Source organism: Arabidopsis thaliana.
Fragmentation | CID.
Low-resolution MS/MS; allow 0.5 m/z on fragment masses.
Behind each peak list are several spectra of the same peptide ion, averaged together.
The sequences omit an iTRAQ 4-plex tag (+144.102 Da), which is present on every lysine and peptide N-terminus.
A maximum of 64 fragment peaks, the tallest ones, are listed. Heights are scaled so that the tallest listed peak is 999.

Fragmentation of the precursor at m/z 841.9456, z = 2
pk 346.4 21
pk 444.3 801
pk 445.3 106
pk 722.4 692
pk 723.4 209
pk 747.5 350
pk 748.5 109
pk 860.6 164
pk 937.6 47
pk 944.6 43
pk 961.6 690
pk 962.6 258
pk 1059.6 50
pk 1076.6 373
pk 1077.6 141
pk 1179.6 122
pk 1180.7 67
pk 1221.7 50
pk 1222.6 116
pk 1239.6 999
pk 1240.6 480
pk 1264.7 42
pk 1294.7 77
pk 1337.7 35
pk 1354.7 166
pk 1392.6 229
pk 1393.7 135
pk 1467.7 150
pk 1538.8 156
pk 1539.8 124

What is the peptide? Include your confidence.
ALDYDTLNENVK [99%]

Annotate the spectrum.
{"y5": 747.5, "y6": 860.6, "y7": 961.6, "y8": 1076.6, "y9": 1239.6, "y10": 1354.7, "y11": 1467.7, "b3": 444.3, "b5": 722.4, "b9": 1179.6, "b11": 1392.6, "y7-17": 944.6, "y8-17": 1059.6, "y9-18": 1221.7, "y9-17": 1222.6, "y10-17": 1337.7, "b3 iso1": 445.3, "b5 iso1": 723.4, "y5 iso1": 748.5, "y7 iso1": 962.6, "y8 iso1": 1077.6, "b9 iso1": 1180.7, "y9 iso1": 1240.6, "b11 iso1": 1393.7}